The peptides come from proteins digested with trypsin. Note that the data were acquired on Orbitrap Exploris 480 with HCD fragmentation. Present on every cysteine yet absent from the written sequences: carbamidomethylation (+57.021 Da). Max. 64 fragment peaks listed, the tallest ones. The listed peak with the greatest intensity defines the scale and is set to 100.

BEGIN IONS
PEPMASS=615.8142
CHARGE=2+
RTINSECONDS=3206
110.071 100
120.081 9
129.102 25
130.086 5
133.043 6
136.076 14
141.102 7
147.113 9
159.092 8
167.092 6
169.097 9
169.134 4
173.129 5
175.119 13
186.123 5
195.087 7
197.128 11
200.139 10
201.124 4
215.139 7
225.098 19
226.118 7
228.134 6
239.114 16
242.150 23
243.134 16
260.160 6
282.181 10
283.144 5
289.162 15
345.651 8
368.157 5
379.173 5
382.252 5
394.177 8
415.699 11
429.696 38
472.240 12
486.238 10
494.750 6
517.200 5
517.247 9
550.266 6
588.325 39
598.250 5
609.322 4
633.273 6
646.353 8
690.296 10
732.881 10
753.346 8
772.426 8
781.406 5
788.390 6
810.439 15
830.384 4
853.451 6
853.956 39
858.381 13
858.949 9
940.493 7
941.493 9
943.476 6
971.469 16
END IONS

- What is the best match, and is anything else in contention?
  THEQHGPALQL
Confidence: 0.99
Also possible: none

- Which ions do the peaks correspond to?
  110.071 immonium H, 226.118 GPA internal, 239.114 b2, 242.150 y2-H2O, 243.134 y2-NH3, 260.160 y2, 282.181 PAL internal, 345.651 b6²⁺, 368.157 b3, 394.177 b7²⁺, 429.696 b8²⁺, 486.238 b9²⁺, 550.266 b10²⁺, 633.273 b5, 690.296 b6, 830.384 a8, 858.381 b8, 943.476 a9, 971.469 b9

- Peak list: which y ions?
  y2.